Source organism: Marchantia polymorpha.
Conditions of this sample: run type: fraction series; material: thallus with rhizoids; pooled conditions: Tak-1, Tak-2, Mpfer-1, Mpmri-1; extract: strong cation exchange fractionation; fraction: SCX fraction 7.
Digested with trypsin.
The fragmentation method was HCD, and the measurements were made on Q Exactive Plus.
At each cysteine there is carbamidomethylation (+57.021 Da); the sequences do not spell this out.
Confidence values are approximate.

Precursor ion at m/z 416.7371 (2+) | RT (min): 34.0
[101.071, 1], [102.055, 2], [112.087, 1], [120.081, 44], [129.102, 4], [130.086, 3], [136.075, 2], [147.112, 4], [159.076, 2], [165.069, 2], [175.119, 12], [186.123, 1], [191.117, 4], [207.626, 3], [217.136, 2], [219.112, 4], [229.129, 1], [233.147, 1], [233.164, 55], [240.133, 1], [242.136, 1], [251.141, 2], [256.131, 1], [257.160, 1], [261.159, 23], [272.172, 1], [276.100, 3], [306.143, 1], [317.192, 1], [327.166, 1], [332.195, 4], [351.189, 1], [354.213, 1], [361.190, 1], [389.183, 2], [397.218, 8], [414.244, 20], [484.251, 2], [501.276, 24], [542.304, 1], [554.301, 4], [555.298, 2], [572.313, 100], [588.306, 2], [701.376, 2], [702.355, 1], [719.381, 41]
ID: IFASPAAR
Posterior probability: 99%
Could also be: n/a
Modifications: none | Chemical formula: C38H61N11O10 | Monoisotopic mass: 831.4603 Da | Precursor error: -0.8 ppm | Matched intensity: 91% | Bonds covered: 6 of 7 | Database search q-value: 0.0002
Fragment annotation:
imm R-NH3 112.087
imm F 120.081
int AS 159.076
y1 175.119
int FA-CO 191.117
y4++ 207.626
int FA 219.112
y2-NH3 229.129
a2 233.164
int PAA 240.133
y5-H2O++ 242.136
y5++ 251.141
int ASP 256.131
b2 261.159
int FAS 306.143
y3 317.192
int ASPA 327.166
b3 332.195
y7-H2O++ 351.189
y4-NH3 397.218
y4 414.244
y5-NH3 484.251
y5 501.276
y6-H2O 554.301
y6 572.313
y7-H2O 701.376
y7-NH3 702.355
y7 719.381